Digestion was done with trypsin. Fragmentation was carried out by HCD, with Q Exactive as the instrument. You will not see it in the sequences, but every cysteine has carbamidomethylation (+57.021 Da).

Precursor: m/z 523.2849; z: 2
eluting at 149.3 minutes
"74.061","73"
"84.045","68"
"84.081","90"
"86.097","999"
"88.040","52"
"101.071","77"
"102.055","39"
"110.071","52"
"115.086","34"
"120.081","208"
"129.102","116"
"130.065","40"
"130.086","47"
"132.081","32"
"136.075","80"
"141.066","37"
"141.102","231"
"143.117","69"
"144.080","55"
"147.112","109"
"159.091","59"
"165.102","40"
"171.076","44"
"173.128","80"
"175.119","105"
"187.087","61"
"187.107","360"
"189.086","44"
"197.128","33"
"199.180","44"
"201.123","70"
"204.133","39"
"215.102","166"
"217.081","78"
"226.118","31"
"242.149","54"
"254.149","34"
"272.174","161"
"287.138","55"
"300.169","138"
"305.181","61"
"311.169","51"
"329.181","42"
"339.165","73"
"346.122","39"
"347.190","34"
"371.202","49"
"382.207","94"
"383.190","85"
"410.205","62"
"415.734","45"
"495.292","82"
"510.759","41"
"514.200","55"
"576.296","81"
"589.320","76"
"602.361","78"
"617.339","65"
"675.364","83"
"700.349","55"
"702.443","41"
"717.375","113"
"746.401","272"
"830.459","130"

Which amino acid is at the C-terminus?
Lysine, written K.

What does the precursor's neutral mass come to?
1044.555 Da, from (m/z − 1.00728) × 2.

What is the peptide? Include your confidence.
LWAVGDVTGK, 0.99

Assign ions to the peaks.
[(86.097, "immonium L/I"), (187.107, "y2-NH3"), (746.401, "y8"), (215.102, "internal DV"), (272.174, "a2"), (300.169, "b2"), (129.102, "y1-H2O"), (147.112, "y1"), (84.081, "immonium K-NH3"), (675.364, "y7"), (576.296, "y6"), (173.128, "internal VT-CO"), (74.061, "immonium T"), (201.123, "internal VT"), (305.181, "y3"), (159.091, "immonium W"), (88.040, "immonium D"), (130.086, "y1-NH3"), (329.181, "y7-H2O++"), (204.133, "y2")]

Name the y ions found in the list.
y1, y2, y3, y6, y7 and y8.